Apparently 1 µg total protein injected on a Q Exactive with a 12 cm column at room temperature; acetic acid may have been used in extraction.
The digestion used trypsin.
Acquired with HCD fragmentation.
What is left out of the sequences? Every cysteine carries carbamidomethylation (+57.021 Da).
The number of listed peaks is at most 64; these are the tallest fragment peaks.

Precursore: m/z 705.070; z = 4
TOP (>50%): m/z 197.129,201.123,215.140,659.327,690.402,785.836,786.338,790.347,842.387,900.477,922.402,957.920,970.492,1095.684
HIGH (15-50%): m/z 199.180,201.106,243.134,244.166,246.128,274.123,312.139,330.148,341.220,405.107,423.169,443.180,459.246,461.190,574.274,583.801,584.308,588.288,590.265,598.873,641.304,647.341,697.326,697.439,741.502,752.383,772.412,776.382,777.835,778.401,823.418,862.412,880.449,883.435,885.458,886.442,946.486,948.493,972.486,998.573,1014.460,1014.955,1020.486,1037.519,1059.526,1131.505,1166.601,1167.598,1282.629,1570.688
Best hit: TVEPMTMIACLCEDEHQIAEFHR (prob. 99%)
Modifications: only the fixed ones; Molecular formula: C118H185N33O39S4; Backbone bonds with an ion: 13 of 22
Annotation: 459.246 is y3, 588.288 is y4, 659.327 is y5, 772.412 is y6, 900.477 is y7, 1037.519 is y8, 641.304 is y10^2, 1570.688 is y12, 785.836 is y12^2, 842.387 is y13^2, 922.402 is y14^2, 957.920 is y15^2, 1014.460 is y16^2, 201.123 is b2, 790.347 is b7, 883.435 is y7-NH3, 1020.486 is y8-NH3, 312.139 is int. PMT-H2O, 330.148 is int. PMT, 405.107 is int. CED, 461.190 is int. PMTM, 574.274 is int. PMTMI, 786.338 is y12^2 isotope, 1014.955 is y16^2 isotope